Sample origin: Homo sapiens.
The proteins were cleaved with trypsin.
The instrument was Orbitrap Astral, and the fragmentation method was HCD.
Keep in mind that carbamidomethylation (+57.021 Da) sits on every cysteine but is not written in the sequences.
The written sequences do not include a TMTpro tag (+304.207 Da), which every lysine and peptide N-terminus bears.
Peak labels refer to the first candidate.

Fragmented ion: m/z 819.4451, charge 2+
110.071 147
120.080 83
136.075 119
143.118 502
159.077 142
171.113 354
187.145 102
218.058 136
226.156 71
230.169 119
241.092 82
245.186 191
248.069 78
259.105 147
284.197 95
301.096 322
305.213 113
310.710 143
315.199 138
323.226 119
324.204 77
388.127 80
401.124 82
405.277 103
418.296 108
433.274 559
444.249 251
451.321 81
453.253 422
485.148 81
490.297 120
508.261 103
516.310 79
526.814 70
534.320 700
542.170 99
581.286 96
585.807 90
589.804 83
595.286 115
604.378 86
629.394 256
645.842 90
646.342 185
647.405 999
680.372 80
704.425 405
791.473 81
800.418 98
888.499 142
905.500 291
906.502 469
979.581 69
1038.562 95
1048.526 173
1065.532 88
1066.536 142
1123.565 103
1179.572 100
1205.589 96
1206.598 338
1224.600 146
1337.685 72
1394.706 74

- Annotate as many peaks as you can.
  245.186 (y2 +LI), 433.274 (b1 +Q), 534.320 (b2 +T), 647.405 (b3 +I), 704.425 (b4 +G), 905.500 (b6 +NS), 1065.532 (b7 +C), 284.197 (y3-H2O), 516.310 (b2-H2O), 629.394 (b3-H2O), 1205.589 (b9-H2O), 405.277 (a1), 241.092 (GNS-H2O internal), 259.105 (GNS internal), 305.213 (whole tag)

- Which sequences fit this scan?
  QTIGNSCGTIGLI (confidence 0.99)

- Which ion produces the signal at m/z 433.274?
  Ion b1 is the peak at m/z 433.274: the first residue (Q), charge 1+.